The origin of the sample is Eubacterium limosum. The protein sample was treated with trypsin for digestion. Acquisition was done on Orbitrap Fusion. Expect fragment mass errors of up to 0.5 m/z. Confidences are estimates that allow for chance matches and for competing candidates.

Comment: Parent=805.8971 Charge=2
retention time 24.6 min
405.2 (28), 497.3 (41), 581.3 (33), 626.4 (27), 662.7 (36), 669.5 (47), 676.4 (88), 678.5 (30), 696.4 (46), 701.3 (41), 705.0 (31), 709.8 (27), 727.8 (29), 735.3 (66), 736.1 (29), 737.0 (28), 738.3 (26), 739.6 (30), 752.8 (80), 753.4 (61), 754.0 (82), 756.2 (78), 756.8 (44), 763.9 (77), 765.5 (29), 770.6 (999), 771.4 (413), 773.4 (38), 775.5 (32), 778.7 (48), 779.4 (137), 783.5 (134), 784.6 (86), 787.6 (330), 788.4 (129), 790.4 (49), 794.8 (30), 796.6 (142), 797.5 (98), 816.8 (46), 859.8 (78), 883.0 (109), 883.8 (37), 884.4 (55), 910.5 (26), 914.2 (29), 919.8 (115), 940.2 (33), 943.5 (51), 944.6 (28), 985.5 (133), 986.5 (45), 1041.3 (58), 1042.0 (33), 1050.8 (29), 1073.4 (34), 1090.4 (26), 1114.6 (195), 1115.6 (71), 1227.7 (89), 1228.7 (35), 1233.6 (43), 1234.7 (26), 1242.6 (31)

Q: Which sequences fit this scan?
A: VGVQIETTSDYAAEK
Posterior probability: 0.99
Alternative assignments: none close

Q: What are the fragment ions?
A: 581.3 y(5), 696.4 y(6), 783.5 y(7), 884.4 y(8), 985.5 y(9), 1114.6 y(10), 1227.7 y(11), 497.3 b(5), 626.4 b(6), 784.6 y(7) isotope, 986.5 y(9) isotope, 1115.6 y(10) isotope, 1228.7 y(11) isotope